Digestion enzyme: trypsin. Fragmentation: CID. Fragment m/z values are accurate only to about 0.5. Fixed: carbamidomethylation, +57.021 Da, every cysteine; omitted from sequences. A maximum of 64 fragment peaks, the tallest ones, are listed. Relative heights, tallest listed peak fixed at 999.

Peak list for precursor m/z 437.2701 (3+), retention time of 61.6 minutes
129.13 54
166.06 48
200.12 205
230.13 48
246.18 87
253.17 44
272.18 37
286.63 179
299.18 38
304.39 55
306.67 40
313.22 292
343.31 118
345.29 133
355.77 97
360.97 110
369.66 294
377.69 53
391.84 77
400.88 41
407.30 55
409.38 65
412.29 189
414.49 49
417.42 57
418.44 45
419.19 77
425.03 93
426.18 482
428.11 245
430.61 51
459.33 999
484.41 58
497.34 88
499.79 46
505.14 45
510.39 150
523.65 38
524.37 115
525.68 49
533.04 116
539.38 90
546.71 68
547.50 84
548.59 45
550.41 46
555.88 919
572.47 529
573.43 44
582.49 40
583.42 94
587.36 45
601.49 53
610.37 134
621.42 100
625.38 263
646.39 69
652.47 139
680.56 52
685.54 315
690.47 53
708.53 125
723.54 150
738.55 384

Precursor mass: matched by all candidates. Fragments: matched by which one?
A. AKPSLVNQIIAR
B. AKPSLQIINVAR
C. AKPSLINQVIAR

Answer: B
Matched b and y ions by option: 8 for A, 18 for B and 8 for C.

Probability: 99%
Explained peaks: {"200.12": "b2", "246.18": "y2", "313.22": "b6++", "343.31": "y6++", "345.29": "y3", "360.97": "b7-H2O++", "369.66": "b7++", "407.30": "y7++", "426.18": "b8++", "459.33": "y4", "497.34": "b5", "533.04": "b10++", "555.88": "y10++", "572.47": "y5", "573.43": "y5 isotope", "625.38": "b6", "685.54": "y6", "738.55": "b7"}